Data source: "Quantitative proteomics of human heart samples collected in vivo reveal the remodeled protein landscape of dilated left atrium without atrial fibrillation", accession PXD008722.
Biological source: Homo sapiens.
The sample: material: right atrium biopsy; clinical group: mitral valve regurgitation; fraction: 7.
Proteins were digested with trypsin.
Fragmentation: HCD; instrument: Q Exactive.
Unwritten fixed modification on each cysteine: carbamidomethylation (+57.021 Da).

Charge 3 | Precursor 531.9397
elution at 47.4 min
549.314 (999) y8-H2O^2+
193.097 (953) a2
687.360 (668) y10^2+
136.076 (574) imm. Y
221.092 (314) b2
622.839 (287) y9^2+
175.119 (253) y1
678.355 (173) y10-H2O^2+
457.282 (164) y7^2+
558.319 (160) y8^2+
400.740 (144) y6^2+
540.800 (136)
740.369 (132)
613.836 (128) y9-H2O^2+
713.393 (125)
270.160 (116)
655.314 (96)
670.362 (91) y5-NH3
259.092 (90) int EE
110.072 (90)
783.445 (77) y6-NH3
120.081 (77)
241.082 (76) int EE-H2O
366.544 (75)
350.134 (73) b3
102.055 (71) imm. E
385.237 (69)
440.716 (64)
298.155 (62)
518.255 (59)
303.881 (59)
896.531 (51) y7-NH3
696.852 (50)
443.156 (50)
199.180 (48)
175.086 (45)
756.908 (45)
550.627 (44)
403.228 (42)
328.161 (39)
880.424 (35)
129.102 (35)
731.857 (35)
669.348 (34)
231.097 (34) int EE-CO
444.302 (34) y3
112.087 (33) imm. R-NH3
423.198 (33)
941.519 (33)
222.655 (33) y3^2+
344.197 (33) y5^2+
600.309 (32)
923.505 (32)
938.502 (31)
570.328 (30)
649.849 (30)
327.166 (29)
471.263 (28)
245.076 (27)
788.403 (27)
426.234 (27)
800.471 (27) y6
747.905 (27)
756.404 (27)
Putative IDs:
1) GYEEW(+15.99)LLNEIRR, probable, 90%
Modified residues: oxidation on W5; Monoisotopic mass: 1592.7947 Da; Explained intensity: 73%; Backbone bonds with an ion: 8 of 11; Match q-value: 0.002; Residues the ladder does not order: G1-Y2, N8-E9, I10-R11